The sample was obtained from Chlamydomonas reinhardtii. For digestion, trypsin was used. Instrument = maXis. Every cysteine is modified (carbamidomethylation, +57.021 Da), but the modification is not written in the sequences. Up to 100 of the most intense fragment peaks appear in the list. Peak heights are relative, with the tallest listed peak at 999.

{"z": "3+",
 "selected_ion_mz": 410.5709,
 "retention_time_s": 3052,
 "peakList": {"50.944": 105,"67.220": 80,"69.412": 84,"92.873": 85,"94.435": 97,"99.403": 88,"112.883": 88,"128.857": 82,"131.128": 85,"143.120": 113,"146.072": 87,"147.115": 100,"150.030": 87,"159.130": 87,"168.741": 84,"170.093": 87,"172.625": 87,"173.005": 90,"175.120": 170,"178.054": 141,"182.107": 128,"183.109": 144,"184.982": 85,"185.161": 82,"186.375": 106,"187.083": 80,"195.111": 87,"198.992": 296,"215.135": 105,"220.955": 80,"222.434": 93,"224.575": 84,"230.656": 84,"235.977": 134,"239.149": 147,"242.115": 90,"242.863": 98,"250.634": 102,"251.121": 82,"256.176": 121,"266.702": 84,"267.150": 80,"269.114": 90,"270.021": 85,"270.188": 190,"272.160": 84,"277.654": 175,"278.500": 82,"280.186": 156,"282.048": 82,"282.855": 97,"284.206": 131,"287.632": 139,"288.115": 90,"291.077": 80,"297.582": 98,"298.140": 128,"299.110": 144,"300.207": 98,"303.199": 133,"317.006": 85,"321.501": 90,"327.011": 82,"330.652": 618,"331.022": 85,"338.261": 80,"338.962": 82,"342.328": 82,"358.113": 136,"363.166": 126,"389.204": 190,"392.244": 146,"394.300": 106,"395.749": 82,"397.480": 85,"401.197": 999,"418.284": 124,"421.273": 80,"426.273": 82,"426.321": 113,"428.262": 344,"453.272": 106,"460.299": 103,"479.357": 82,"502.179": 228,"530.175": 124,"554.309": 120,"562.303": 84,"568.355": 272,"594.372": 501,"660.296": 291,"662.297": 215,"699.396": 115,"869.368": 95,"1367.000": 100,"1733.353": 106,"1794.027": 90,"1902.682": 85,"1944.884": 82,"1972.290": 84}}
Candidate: VRVVNMLDGVK
P(correct): 0.90
Modifications: none; Precursor error: -4.3 ppm; Intensity explained: 14%; Bonds covered: 5 of 10; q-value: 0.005; From protein: Large ribosomal subunit protein uL6 alpha-beta domain-containing protein (CHLRE_12g494050v5, A8JDP4); Residues: 124-134; Taxon: Chlamydomonas reinhardtii; Residues whose order the peaks leave open: V1-R2, V3-N5, L7-D8, G9-V10
Marked peaks: y1 at 147.115, b2-NH3 at 239.149, b2 at 256.176, y3 at 303.199, y4-NH3 at 401.197, b5 at 568.355, b6 at 699.396